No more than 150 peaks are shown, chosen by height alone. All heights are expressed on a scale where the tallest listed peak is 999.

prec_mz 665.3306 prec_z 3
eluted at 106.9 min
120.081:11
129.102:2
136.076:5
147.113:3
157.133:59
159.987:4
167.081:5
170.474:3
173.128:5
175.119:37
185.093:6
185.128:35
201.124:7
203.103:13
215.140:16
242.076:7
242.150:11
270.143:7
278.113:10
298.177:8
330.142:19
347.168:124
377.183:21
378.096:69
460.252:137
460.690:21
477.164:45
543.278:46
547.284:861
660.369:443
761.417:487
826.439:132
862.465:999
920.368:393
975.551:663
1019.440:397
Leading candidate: ALGSDVDM[+15.9949]DVLTTLSLGDR
Conf.: secure
Also possible: n/a
Calculated mass: 1992.9674 Da
Matched intensity: 95%
From protein: Collagen alpha-2(VI) chain (COL6A2, P12110)
Location: 975-993
Order taken from the database: A1-L2, S4-V6, D7-D9, G17-D18
Marked peaks: 157.133 a2, 173.128 int LS-CO, 175.119 y1, 185.093 int TT-H2O, 185.128 b2, 201.124 int LS, 203.103 int TT, 215.140 int LT, 242.150 b3, 330.142 y3-NH3, 347.168 y3, 378.096 int DM[+15.9949]D, 460.252 y4, 477.164 int DVDM[+15.9949], 543.278 b6, 547.284 y5, 660.369 y6, 761.417 y7, 862.465 y8, 920.368 b9, 975.551 y9, 1019.440 b10

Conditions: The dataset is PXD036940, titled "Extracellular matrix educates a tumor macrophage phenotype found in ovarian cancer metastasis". Sample organism: Homo sapiens. Conditions of this sample: clinical group: ovarian cancer metastasis; extract: ECM enrichment, urea solubilization, trypsin digest. The proteins had been digested by trypsin. The spectra were recorded on Q Exactive.